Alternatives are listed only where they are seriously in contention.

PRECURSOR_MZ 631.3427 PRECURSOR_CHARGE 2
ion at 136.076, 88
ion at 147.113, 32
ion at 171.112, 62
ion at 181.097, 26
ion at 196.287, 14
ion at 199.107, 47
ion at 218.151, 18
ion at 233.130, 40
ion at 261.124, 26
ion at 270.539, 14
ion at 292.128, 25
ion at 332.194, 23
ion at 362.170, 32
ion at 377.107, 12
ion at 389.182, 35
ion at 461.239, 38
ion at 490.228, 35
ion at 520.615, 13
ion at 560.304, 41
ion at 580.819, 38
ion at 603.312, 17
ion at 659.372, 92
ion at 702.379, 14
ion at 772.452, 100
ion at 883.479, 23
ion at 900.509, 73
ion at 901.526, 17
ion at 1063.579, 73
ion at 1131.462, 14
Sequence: TPYQIVVENAK (0.99)
Theoretical neutral mass: 1260.6714 Da; Precursor mass error: -0.4 ppm; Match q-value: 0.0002; Protein: CSN8/PSMD8/EIF3K domain-containing protein (RvY_10403-1, A0A1D1VLN2); Taxon: Ramazzottius varieornatus; Measured neutral mass: 1260.671 Da; Order taken from the database: none
Matched peaks: 147.113 -> y(1), 218.151 -> y(2), 332.194 -> y(3), 461.239 -> y(4), 560.304 -> y(5), 659.372 -> y(6), 772.452 -> y(7), 900.509 -> y(8), 1063.579 -> y(9), 580.819 -> y(10)++, 199.107 -> b(2), 362.170 -> b(3), 490.228 -> b(4), 603.312 -> b(5), 702.379 -> b(6), 883.479 -> y(8)-NH3, 181.097 -> b(2)-H2O, 171.112 -> a(2), 233.130 -> internal PY-CO, 261.124 -> internal PY, 292.128 -> internal YQ, 389.182 -> internal PYQ, 136.076 -> Y immonium

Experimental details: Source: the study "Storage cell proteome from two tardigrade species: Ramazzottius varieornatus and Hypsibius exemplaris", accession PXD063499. The study covers Ramazzottius varieornatus and Hypsibius exemplaris. Recorded for this sample: material: storage cells; treatment: starved 48 h. Digestion: trypsin. Acquisition details: instrument Orbitrap Exploris 480, fragmentation HCD.